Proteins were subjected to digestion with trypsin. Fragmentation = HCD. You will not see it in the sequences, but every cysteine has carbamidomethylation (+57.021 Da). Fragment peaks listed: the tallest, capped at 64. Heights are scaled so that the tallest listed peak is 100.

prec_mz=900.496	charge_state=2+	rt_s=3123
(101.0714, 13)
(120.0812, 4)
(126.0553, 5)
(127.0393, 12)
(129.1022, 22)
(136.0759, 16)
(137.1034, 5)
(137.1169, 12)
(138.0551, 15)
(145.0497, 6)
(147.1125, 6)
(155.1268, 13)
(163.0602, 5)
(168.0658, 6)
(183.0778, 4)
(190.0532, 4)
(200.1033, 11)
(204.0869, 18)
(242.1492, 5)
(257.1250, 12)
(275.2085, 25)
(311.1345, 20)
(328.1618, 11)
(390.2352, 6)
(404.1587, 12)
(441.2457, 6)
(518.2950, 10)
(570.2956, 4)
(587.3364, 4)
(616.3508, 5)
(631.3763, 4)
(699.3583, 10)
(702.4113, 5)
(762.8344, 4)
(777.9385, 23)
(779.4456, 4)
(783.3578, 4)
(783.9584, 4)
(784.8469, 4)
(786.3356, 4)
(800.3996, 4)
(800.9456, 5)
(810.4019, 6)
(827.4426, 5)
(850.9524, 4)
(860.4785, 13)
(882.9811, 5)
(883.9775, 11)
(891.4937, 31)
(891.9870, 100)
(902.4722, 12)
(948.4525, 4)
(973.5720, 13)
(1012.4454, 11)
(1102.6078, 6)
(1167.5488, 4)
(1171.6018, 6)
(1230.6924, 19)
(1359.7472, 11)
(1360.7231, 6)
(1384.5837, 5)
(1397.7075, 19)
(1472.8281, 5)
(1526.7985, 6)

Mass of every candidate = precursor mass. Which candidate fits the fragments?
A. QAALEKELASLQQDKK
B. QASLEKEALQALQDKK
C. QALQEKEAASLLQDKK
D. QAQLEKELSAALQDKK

Answer: D, QAQLEKELSAALQDKK.

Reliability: confident
Assigned peaks: 891.9870: prec-NH3 2+; 891.4937: prec-H2O 2+; 275.2085: y2; 129.1022: y1-H2O; 311.1345: b3-NH3; 1230.6924: y11; 101.0714: a1; 860.4785: y8; 973.5720: y9; 328.1618: b3; 1359.7472: y12; 200.1033: b2; 518.2950: y4; 1102.6078: y10; 441.2457: b4; 147.1125: y1; 810.4019: b7-NH3; 390.2352: y3; 827.4426: b15 2+; 800.9456: y14 2+; 702.4113: y6; 1472.8281: y13; 242.1492: QL internal; 570.2956: b5; 183.0778: b2-NH3; 631.3763: y5